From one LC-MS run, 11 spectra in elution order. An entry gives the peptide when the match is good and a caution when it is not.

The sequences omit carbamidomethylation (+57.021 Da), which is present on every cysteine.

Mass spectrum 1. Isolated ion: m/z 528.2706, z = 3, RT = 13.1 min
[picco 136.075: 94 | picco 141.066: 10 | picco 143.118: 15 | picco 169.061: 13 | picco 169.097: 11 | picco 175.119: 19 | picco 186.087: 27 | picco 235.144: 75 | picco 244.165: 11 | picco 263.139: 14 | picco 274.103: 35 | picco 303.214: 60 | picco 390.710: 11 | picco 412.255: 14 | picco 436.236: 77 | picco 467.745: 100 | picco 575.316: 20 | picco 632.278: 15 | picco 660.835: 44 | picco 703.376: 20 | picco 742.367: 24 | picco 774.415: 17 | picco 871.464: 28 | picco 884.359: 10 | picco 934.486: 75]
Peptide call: VYGDTIPGHQPDKR 0.90
Interpreted peaks:
* 175.119 = y1
* 303.214 = y2
* 390.710 = y6 2+
* 934.486 = y8
* 467.745 = y8 2+
* 660.835 = y12 2+
* 742.367 = y13 2+
* 263.139 = b2
* 235.144 = a2
* 274.103 = internal-GDT
* 632.278 = internal-PGHQPD
* 136.075 = Y immonium

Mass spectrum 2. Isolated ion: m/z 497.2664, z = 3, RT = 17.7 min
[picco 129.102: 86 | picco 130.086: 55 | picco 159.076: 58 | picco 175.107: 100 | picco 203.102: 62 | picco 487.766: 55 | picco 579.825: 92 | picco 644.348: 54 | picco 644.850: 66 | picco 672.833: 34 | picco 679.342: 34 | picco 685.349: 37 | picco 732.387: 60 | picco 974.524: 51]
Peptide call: TTEALNKSDLIER 0.90
Interpreted peaks:
* 732.387 = y6
* 974.524 = y8
* 487.766 = y8 2+
* 579.825 = y10 2+
* 644.348 = y11 2+
* 203.102 = b2
* 175.107 = a2
* 644.850 = y11 2+ iso1

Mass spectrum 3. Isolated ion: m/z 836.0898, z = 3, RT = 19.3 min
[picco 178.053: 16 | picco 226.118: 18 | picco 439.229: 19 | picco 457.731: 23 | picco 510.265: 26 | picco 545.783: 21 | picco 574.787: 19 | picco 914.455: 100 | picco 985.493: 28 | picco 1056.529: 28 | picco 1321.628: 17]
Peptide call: AAAPQAQAPAAAASTTAAAPGAVDEAAGK 0.60 / none of these 0.40
Interpreted peaks:
* 914.455 = y10
* 457.731 = y10 2+
* 985.493 = y11
* 1056.529 = y12
* 439.229 = b5
* 510.265 = b6
* 226.118 = internal-PQ

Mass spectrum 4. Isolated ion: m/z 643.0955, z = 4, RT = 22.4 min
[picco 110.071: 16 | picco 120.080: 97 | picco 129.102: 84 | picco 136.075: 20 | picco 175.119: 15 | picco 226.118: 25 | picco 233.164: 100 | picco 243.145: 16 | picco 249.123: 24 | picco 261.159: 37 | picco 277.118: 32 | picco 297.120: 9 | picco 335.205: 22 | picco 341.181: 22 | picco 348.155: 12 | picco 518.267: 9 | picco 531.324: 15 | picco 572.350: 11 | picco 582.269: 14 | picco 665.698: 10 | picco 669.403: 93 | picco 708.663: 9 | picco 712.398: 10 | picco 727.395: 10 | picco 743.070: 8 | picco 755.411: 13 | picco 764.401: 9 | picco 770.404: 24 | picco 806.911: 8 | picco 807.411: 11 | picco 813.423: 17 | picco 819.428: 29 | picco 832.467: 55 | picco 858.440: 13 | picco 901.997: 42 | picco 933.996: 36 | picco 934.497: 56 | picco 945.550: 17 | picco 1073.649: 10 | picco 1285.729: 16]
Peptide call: IFEANKPM(ox)LSHPDKIYPGQVLR 0.99
Interpreted peaks:
* 175.119 = y1
* 572.350 = y5
* 669.403 = y6
* 335.205 = y6 2+
* 832.467 = y7
* 945.550 = y8
* 1073.649 = y9
* 1285.729 = y11
* 755.411 = y13 2+
* 933.996 = y16 2+
* 665.698 = y17 3+
* 727.395 = y19 3+
* 770.404 = y20 3+
* 819.428 = y21 3+
* 261.159 = b2
* 901.997 = y16-CH4SO 2+
* 233.164 = a2
* 243.145 = internal-NK
* 249.123 = internal-FE-CO
* 277.118 = internal-FE
* 341.181 = internal-PDK
* 348.155 = internal-FEA
* 582.269 = internal-PM(ox)LSH
* 110.071 = H immonium
* 120.080 = F immonium
* 136.075 = Y immonium
* 934.497 = y16 2+ iso1

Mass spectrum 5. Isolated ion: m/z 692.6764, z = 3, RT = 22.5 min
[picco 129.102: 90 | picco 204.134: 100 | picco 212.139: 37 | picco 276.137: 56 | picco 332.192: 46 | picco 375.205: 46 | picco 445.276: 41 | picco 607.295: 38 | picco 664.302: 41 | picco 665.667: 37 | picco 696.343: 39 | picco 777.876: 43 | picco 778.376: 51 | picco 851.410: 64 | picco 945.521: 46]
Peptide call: M(ox)KVFYDKDCDLSIIQGK 0.90
Interpreted peaks:
* 204.134 = y2
* 332.192 = y3
* 445.276 = y4
* 696.343 = y12 2+
* 777.876 = y13 2+
* 851.410 = y14 2+
* 276.137 = b2
* 375.205 = b3
* 129.102 = y1-H2O
* 212.139 = b2-CH4SO
* 778.376 = y13 2+ iso1

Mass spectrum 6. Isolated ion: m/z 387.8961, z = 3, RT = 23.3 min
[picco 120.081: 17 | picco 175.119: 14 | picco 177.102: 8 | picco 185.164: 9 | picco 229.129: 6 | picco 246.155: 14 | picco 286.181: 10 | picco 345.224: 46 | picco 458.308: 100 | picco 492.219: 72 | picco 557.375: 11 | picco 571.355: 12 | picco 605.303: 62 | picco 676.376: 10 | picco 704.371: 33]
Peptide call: RGYDLVLVAR 0.99
Interpreted peaks:
* 175.119 = y1
* 246.155 = y2
* 345.224 = y3
* 458.308 = y4
* 557.375 = y5
* 492.219 = b4
* 605.303 = b5
* 704.371 = b6
* 229.129 = y2-NH3
* 676.376 = a6

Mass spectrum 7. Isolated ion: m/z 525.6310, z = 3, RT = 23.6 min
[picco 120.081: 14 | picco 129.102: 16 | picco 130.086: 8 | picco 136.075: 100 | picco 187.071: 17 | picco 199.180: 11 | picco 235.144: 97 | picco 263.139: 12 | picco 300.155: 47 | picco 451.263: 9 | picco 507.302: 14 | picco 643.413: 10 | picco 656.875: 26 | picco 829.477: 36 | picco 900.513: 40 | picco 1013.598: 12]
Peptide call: YVGELLAGETGPLKK 0.90
Interpreted peaks:
* 643.413 = y6
* 829.477 = y8
* 900.513 = y9
* 1013.598 = y10
* 507.302 = y10 2+
* 656.875 = y13 2+
* 263.139 = b2
* 129.102 = y1-H2O
* 130.086 = y1-NH3
* 235.144 = a2
* 187.071 = internal-GE
* 300.155 = internal-GEL
* 136.075 = Y immonium

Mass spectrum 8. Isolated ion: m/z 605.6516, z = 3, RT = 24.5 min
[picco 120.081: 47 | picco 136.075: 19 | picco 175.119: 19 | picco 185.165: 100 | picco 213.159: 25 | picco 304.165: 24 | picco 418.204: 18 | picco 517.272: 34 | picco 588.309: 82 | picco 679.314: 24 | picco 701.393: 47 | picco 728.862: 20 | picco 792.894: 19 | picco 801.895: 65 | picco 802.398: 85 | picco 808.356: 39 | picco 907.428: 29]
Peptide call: VIFSGSHDASILAVENR 0.90
Interpreted peaks:
* 175.119 = y1
* 418.204 = y3
* 517.272 = y4
* 588.309 = y5
* 701.393 = y6
* 801.895 = y15 2+
* 213.159 = b2
* 792.894 = y15-H2O 2+
* 185.165 = a2
* 120.081 = F immonium
* 802.398 = y15 2+ iso1

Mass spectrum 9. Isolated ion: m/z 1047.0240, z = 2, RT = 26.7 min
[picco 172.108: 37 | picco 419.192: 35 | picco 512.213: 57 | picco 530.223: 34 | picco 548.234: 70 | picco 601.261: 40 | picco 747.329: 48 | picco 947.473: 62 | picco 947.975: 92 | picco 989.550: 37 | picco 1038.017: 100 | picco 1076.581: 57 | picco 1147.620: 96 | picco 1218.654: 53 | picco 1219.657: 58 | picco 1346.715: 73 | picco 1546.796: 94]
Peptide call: QAPSYAEQAASTDLLETGIK 0.90
Interpreted peaks:
* 989.550 = y9
* 1076.581 = y10
* 1147.620 = y11
* 1218.654 = y12
* 1346.715 = y13
* 1546.796 = y15
* 947.473 = y18 2+
* 747.329 = b7
* 530.223 = b5-NH3
* 601.261 = b6-NH3
* 172.108 = a2
* 1038.017 = precursor-H2O 2+
* 419.192 = internal-APSY
* 548.234 = internal-PSYAE
* 947.975 = y18 2+ iso1
* 1219.657 = y12 iso1

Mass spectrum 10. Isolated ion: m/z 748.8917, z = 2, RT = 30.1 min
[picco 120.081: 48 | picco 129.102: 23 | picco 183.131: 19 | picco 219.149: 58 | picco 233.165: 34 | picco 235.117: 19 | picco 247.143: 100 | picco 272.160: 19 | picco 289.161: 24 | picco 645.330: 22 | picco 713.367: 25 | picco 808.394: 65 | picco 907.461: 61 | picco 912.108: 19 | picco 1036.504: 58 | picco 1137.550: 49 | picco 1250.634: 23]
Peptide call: VFLTEVYNEIGGR 0.99
Interpreted peaks:
* 289.161 = y3
* 645.330 = y6
* 808.394 = y7
* 907.461 = y8
* 1036.504 = y9
* 1137.550 = y10
* 1250.634 = y11
* 247.143 = b2
* 219.149 = a2
* 120.081 = F immonium

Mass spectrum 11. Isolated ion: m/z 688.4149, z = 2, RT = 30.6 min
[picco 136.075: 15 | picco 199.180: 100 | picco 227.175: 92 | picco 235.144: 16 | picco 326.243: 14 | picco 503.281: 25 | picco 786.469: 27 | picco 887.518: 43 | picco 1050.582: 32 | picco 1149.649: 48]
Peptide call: IIVYTGLIDQLK 0.90
Interpreted peaks:
* 503.281 = y4
* 786.469 = y7
* 887.518 = y8
* 1050.582 = y9
* 1149.649 = y10
* 227.175 = b2
* 326.243 = b3
* 199.180 = a2
* 136.075 = Y immonium

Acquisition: The sample: material: biological traces on historical clothing; extract: SDS-PAGE single band, trypsin digest. The proteins underwent trypsin digestion. Measurements were performed with Orbitrap Astral as the instrument.